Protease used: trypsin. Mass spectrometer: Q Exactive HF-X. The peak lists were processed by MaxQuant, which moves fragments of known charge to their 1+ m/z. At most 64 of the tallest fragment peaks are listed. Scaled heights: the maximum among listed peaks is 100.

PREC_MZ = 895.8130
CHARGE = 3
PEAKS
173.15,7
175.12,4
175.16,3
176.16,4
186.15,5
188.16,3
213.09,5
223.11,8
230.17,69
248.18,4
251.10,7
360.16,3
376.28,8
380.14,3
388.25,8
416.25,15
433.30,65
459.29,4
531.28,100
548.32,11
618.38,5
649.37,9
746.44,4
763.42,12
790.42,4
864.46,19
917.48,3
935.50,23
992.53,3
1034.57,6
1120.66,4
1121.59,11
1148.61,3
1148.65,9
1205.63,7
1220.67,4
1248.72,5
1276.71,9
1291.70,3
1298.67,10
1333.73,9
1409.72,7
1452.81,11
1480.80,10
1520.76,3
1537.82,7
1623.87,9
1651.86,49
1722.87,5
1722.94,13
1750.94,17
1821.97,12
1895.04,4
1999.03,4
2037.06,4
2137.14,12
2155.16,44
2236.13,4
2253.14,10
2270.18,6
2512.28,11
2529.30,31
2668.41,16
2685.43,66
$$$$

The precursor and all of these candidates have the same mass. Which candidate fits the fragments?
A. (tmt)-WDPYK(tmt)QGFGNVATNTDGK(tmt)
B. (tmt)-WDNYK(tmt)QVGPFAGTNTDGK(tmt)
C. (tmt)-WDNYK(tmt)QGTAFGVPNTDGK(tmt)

A, peptide (tmt)-WDPYK(tmt)QGFGNVATNTDGK(tmt). The number of matched b and y ions is 26 for A, 14 for B and 11 for C.

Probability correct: 99%
What each peak is:
m/z 213.09: internal-DP
m/z 230.17: cleaved tag
m/z 376.28: y1
m/z 388.25: a1
m/z 416.25: b1
m/z 433.30: y2
m/z 531.28: b2
m/z 548.32: y3
m/z 618.38: internal-PYK(tmt)
m/z 649.37: y4
m/z 746.44: internal-PYK(tmt)Q
m/z 763.42: y5
m/z 864.46: y6
m/z 917.48: y7-H2O
m/z 935.50: y7
m/z 1034.57: y8
m/z 1120.66: a5
m/z 1148.61: y9
m/z 1148.65: b5
m/z 1205.63: y10
m/z 1248.72: a6
m/z 1276.71: b6
m/z 1333.73: b7
m/z 1409.72: y12
m/z 1452.81: a8
m/z 1480.80: b8
m/z 1520.76: y13-NH3
m/z 1537.82: b9
m/z 1623.87: a10
m/z 1651.86: b10
m/z 1722.94: a11
m/z 1750.94: b11
m/z 1821.97: b12
m/z 1895.04: y14
m/z 2037.06: b14
m/z 2137.14: y16-H2O
m/z 2155.16: y16
m/z 2253.14: b16
m/z 2270.18: y17
m/z 2685.43: precursor